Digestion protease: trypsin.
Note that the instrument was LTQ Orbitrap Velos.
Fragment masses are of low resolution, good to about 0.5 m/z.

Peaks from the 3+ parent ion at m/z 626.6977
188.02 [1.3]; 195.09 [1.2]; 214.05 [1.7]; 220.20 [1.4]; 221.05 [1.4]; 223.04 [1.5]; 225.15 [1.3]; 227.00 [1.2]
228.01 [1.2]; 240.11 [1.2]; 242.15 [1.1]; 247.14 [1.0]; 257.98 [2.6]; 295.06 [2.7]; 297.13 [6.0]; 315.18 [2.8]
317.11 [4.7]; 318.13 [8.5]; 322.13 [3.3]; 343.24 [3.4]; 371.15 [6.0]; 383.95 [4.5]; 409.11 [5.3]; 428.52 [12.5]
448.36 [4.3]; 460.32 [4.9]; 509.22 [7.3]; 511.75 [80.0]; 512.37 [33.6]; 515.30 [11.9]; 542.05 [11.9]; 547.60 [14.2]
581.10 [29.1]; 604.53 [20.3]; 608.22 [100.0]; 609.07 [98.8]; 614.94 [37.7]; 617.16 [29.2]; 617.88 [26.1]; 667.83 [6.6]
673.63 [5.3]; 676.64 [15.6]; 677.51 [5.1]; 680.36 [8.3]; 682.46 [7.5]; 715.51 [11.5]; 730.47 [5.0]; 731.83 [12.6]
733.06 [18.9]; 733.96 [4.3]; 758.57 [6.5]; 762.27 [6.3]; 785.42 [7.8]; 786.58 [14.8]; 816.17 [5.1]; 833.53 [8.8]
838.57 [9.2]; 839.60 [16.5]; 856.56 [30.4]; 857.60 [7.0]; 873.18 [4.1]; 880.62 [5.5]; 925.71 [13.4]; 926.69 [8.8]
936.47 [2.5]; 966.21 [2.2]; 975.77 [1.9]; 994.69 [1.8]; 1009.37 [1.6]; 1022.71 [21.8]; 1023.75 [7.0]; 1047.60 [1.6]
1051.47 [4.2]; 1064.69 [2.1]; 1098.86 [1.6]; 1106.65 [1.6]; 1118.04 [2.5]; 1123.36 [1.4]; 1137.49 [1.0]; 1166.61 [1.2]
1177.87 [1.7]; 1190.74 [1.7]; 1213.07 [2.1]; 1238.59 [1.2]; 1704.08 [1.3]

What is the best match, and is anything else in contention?
VNTVLGSNAPPLTVNLLR
Assignment confidence: 0.99
Next best: none found

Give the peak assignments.
515.30 (y4), 715.51 (y6), 925.71 (y8), 1022.71 (y9), 511.75 (y9^2), 547.60 (y10^2), 604.53 (y11^2), 676.64 (y13^2), 733.06 (y14^2), 315.18 (b3), 785.42 (b8), 856.56 (b9), 682.46 (b14^2), 1704.08 (b17), 297.13 (b3-18), 838.57 (b9-18), 936.47 (b10-17), 673.63 (b14-18^2), 730.47 (b15-18^2), 857.60 (b9 iso1), 926.69 (y8 iso1), 1023.75 (y9 iso1)

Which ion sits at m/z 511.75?
The m/z 511.75 peak is y9^2, meaning the last 9 residues (PPLTVNLLR), charge 2+.

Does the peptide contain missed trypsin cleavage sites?
Zero.

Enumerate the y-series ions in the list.
y4, y6, y8, y9, y10, y11, y13 and y14.